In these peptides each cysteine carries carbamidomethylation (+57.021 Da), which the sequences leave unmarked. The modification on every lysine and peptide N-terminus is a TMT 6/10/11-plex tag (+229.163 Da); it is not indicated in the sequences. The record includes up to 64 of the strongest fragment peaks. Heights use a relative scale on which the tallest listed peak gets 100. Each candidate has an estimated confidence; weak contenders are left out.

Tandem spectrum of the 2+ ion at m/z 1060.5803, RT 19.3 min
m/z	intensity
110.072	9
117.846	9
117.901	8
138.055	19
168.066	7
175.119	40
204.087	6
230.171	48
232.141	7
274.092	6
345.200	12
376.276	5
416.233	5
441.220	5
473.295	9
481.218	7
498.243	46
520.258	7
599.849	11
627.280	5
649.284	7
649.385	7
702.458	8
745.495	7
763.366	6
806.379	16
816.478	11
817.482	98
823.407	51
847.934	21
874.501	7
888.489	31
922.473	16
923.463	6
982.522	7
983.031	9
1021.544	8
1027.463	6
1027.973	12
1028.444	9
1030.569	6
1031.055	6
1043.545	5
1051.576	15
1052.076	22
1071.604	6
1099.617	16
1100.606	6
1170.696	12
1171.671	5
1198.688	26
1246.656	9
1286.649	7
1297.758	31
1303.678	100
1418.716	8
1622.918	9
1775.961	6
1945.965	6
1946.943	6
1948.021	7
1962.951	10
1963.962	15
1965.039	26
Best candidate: DKDGPQVVPVEGHER
Estimated confidence: near certain
Modifications: only the fixed ones
Chemical formula: C86[13C]8H152N24[15N]2O29
Mass error: +1.5 ppm
Explained intensity: 71%
Bonds covered: 11 of 14
From protein: Tenascin-X (TNXB, P22105)
Residues: 1710-1724
Neutral mass: 2119.146 Da
Order not fixed by the main ion series: P5-Q6, P9-V10, H13-E14
Interpreted peaks: 1303.678 y12, 817.482 b3, 823.407 y7, 230.171 whole tag, 498.243 y4, 175.119 y1, 1297.758 b8, 888.489 y14 2+, 1198.688 b7, 1052.076 parent-NH3 2+, 922.473 y8, 806.379 y7-NH3, 1099.617 b6, 1051.576 parent-H2O 2+, 345.200 b1, 1170.696 a7, 599.849 b7 2+, 1246.656 y11, 110.072 imm(H), 1622.918 b11, 473.295 internal KD, 702.458 b2, 1021.544 y9, 1418.716 y13, 649.385 b8 2+, 874.501 b4, 481.218 y4-NH3, 1286.649 y12-NH3, 1775.961 y14, 441.220 y3, 627.280 y5

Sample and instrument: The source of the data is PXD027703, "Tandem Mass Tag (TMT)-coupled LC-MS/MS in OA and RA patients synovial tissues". The sample under study is from Homo sapiens. Digestion: trypsin. Setup: Q Exactive, HCD.